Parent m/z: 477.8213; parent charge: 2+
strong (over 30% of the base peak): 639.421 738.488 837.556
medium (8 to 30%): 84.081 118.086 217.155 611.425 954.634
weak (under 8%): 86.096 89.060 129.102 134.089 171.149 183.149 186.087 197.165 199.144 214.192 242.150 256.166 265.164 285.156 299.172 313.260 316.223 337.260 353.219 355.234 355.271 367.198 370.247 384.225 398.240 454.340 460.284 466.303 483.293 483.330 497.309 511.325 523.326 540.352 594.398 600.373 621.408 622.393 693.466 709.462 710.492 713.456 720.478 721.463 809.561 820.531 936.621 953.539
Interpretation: KILQGVVVV
Conf.: 99%
Theoretical neutral mass: 953.6274 Da | Backbone bonds with an ion: 7 of 8 | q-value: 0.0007 | Protein: DNA repair protein XRCC1 (XRCC1, P18887) | Residues: 318-326
Explained peaks: 84.081 (imm(K-NH3)) | 86.096 (imm(L/I)) | 118.086 (y1) | 186.087 (int QG) | 199.144 (y2-H2O) | 214.192 (a2) | 217.155 (y2) | 242.150 (int LQ) | 256.166 (int GVV) | 285.156 (int QGV) | 299.172 (int LQG) | 316.223 (y3) | 337.260 (b3-H2O) | 355.234 (int ILQ) | 355.271 (b3) | 384.225 (int QGVV) | 398.240 (int LQGV) | 466.303 (b4-NH3) | 483.330 (b4) | 523.326 (b5-NH3) | 540.352 (b5) | 600.373 (y6) | 611.425 (a6) | 621.408 (b6-H2O) | 622.393 (b6-NH3) | 639.421 (b6) | 710.492 (a7) | 713.456 (y7) | 720.478 (b7-H2O) | 721.463 (b7-NH3) | 738.488 (b7) | 809.561 (a8) | 820.531 (b8-NH3) | 837.556 (b8) | 954.634 (p)

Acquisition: The sample was obtained from Homo sapiens. Sample details: run type: fraction series; strain: SK-N-MC expressing HLA-A*02:01; material: cells; health: Ewing sarcoma; treatment: untreated; extract: HLA class I peptides (bb7.2 immunoprecipitation); fraction: 3. Proteolytic digestion was not part of the sample preparation. The instrument used was Orbitrap Fusion.